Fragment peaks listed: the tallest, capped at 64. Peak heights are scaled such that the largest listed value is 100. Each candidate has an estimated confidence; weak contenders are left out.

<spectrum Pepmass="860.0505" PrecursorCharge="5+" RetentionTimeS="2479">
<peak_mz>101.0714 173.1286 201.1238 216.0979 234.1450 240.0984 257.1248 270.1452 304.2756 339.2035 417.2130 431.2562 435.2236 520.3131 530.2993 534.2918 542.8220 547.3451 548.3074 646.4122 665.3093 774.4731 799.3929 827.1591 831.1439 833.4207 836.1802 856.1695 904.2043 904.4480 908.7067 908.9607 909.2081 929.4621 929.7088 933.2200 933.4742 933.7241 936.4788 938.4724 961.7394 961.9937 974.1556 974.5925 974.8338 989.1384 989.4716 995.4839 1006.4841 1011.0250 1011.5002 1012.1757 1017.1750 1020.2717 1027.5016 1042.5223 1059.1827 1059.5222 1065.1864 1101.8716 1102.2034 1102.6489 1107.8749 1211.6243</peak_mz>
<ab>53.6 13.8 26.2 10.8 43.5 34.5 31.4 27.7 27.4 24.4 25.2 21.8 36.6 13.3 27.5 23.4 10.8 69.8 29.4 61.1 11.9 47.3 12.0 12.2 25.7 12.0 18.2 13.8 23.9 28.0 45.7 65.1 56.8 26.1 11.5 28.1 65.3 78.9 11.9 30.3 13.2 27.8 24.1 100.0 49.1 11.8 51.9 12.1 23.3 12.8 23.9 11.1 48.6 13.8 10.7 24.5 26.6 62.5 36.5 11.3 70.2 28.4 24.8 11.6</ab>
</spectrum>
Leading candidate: C[Carbamidomethyl]RRLSSFIVKENEQQPDHTNRGTTEPLQISQVSLISK
Reliability: strong
Lower-ranked matches: none
Formula: C182H303N57O61S
Theoretical neutral mass: 4295.2081 Da
Intensity explained: 32%
Species: Homo sapiens
Measured neutral mass: 4295.216 Da
Peak identities: 101.0714: Imm-Q, 234.1450: y2, 339.2035: PLQ internal, 431.2562: y8++, 435.2236: LSSF internal, 542.8220: y10-H2O++, 547.3451: y5, 646.4122: y6, 774.4731: y7, 929.4621: b15-H2O++, 938.4724: b15++, 974.1556: y26+++, 974.5925: y9, 995.4839: b25+++, 1017.1750: y27+++, 1102.6489: y10

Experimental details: The sample is from Homo sapiens. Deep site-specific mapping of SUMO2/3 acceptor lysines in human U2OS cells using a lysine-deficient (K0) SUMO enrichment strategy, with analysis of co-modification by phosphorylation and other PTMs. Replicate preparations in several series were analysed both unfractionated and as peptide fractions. Experimental condition: strain: U2OS; material: cells; method: Q Exactive HF; fraction: F5. The technique used to fragment the peptides was HCD.